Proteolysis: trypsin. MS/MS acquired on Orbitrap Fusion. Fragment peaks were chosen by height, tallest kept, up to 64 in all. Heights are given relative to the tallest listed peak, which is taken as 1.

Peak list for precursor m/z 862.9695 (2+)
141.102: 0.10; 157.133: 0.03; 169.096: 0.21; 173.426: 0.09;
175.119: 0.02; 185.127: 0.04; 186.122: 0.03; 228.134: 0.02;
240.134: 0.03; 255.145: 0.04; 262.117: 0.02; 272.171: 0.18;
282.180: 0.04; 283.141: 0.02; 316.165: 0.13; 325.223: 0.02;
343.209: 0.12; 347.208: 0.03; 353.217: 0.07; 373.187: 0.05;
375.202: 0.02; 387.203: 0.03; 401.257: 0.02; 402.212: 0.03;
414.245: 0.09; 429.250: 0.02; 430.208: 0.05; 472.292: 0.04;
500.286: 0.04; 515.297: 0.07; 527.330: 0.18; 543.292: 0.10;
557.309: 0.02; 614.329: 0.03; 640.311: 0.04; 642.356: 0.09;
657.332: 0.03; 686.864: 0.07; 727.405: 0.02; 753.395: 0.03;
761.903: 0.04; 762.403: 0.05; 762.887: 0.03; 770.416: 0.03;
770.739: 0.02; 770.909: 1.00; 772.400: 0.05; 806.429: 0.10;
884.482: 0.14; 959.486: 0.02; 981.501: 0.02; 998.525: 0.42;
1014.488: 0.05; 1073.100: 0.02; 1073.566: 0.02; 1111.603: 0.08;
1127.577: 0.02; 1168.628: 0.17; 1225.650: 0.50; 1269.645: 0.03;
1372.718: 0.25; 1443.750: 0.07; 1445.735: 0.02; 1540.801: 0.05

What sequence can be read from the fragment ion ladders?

Precursor (2+) at m/z 862.9695: neutral mass 1723.924 Da.

y series (read from the C-terminus; start 19.018, water plus a proton):
y1 175.119: +156.101 = R
y2 272.171: +97.052 = P
y3 343.209: +71.038 = A
y4 414.245: +71.036 = A
y5 527.330: +113.085 = L/I
y6 642.356: +115.026 = D
y8 884.482: +242.126 = a mass that would fit E + L/I, or K + N
y9 998.525: +114.043 = N
y10 1111.603: +113.078 = L/I
y11 1168.628: +57.025 = G
y12 1225.650: +57.022 = G
y13 1372.718: +147.068 = F
y14 1443.750: +71.032 = A
y15 1540.801: +97.051 = P
Final y -> MH+: 184.13 = a mass that would fit A + L/I

b-ion ladder, read starting at the N-terminus, from a single proton (1.007):
b2 185.127: +184.120 = a mass that would fit A + L/I
b3 282.180: +97.053 = P
b4 353.217: +71.037 = A
b5 500.286: +147.069 = F
b6 557.309: +57.023 = G
b7 614.329: +57.020 = G
b8 727.405: +113.076 = L/I

Together the steps give (184.120 Da)PAFGGLN(242.126 Da)DLAAPR, with each open stretch written as its mass. Mass does not tell L from I, so L stands for either.

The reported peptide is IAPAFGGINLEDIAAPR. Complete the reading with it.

IA weighs 184.121, for the gap of 184.120.
LE weighs 242.127, for the gap of 242.126.
The whole peptide comes to 1723.926 Da, against 1723.924 measured.

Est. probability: 99%
Annotated peaks: [(141.102, "int(AP-CO)"), (157.133, "a2"), (169.096, "int(AP)"), (175.119, "y1"), (185.127, "b2"), (228.134, "int(IN)"), (240.134, "int(APA)"), (255.145, "y2-NH3"), (262.117, "int(FGG)"), (272.171, "y2"), (282.180, "b3"), (316.165, "int(PAF)"), (325.223, "a4"), (343.209, "y3"), (353.217, "b4"), (373.187, "int(PAFG)"), (375.202, "int(FGGI)"), (387.203, "int(APAF)"), (414.245, "y4"), (430.208, "int(PAFGG)"), (472.292, "a5"), (500.286, "b5"), (527.330, "y5"), (543.292, "int(PAFGGI)"), (557.309, "b6"), (614.329, "b7"), (642.356, "y6"), (686.864, "y13++"), (727.405, "b8"), (761.903, "y15-H2O++"), (762.403, "y15-H2O++ M+1"), (770.909, "y15++"), (806.429, "y16++"), (884.482, "y8"), (981.501, "y9-NH3"), (998.525, "y9"), (1111.603, "y10"), (1168.628, "y11"), (1225.650, "y12"), (1372.718, "y13"), (1443.750, "y14"), (1540.801, "y15")]